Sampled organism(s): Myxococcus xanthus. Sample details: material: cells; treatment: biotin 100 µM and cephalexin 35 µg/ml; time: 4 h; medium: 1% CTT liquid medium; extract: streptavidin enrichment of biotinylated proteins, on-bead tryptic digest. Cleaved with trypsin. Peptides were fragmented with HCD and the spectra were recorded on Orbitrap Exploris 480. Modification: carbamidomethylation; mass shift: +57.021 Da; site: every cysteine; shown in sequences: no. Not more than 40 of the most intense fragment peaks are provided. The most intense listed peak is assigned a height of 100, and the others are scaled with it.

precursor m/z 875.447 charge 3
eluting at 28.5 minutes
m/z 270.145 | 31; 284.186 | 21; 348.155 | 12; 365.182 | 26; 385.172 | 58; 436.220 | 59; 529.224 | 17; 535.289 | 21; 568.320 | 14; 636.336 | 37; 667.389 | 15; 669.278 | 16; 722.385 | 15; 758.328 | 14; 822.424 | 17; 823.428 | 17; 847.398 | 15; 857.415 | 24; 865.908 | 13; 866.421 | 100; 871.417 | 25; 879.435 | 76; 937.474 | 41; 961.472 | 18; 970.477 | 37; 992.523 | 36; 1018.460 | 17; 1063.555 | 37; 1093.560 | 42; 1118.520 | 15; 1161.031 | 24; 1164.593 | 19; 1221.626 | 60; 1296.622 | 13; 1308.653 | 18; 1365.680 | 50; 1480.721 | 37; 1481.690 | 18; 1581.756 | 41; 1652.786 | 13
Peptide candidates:
1. ISQGVSIPFSQTSAQGVNTTFVEAR (90%)
Molecular formula: C114H182N32O39
Theoretical neutral mass: 2623.3242 Da
Explained intensity: 23%
Peak annotations: 1221.63: y11; 1093.56: y10; 937.47: y8; 1480.72: y14; 970.48: y18²⁺; 961.47: y18-H2O²⁺; 823.43: y7; 722.39: y6